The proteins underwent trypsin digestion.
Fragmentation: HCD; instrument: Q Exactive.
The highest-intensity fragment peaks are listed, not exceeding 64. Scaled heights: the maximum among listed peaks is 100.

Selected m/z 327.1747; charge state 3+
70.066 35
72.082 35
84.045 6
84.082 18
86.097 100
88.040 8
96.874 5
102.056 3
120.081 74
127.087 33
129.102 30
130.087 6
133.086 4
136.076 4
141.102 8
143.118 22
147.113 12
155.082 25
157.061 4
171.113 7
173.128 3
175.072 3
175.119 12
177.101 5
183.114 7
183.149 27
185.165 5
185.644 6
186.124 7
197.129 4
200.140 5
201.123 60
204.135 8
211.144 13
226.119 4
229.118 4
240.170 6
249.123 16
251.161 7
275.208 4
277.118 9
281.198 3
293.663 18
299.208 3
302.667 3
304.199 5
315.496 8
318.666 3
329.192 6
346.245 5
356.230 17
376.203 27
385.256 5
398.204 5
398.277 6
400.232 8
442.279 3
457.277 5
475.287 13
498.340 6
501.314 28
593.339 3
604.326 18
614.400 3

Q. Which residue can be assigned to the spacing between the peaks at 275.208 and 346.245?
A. gap=71.037; residue=alanine (A); residue mass=71.037

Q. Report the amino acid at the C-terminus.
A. It is lysine (K).

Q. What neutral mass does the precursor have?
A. The expression (m/z − 1.00728) × 3 evaluates to 978.502 Da.

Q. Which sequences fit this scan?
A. DLFEEAKK 99%

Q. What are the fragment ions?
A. 84.045 imm. E-H2O; 84.082 imm. K-NH3; 86.097 imm. L/I; 88.040 a1; 102.056 imm. E; 120.081 imm. F; 129.102 y1-H2O; 130.087 y1-NH3; 147.113 y1; 200.140 int AK; 201.123 a2; 229.118 b2; 249.123 int FE-CO; 275.208 y2; 277.118 int FE; 293.663 y5-H2O++; 302.667 y5++; 346.245 y3; 376.203 y6++; 457.277 y4-H2O; 475.287 y4; 604.326 y5

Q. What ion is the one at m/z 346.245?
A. The peak at m/z 346.245 comes from y3, that is, the last 3 residues (AKK), charge 1+.

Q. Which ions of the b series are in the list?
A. b2.

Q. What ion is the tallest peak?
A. m/z 86.097 = imm. L/I; the immonium ion of leucine or isoleucine.